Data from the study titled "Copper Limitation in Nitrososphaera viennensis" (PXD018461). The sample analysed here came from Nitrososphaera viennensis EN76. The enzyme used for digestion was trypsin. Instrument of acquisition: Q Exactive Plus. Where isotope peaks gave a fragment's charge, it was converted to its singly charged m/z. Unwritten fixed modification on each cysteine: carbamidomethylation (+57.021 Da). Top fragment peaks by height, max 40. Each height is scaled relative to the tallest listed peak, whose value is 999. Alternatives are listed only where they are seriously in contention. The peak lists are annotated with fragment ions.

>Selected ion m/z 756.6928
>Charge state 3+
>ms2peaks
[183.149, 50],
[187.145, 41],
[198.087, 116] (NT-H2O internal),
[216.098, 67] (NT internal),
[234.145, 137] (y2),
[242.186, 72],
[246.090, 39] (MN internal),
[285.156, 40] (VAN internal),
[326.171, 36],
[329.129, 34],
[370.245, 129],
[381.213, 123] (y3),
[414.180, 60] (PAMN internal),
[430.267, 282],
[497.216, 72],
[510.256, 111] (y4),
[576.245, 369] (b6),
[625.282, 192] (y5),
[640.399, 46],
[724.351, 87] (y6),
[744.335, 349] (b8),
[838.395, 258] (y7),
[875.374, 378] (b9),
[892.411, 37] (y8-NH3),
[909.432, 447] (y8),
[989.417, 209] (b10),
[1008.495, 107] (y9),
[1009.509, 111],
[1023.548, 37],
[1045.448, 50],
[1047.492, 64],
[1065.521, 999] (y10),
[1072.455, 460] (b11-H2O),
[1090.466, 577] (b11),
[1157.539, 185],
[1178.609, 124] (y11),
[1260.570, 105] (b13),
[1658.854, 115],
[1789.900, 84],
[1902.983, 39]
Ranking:
  KGDSGMPAMNTIGVANVDEFSK (confident, 99%)
Elemental formula: C95H154N26O34S2
Calculated monoisotopic mass: 2267.0562 Da
Share of listed intensity explained: 79%
Cleavages seen: 14 of 21
Species: Nitrososphaera viennensis
Measured neutral mass: 2267.057 Da
Order taken from the database: K1-M6, P7-A8, S21-K22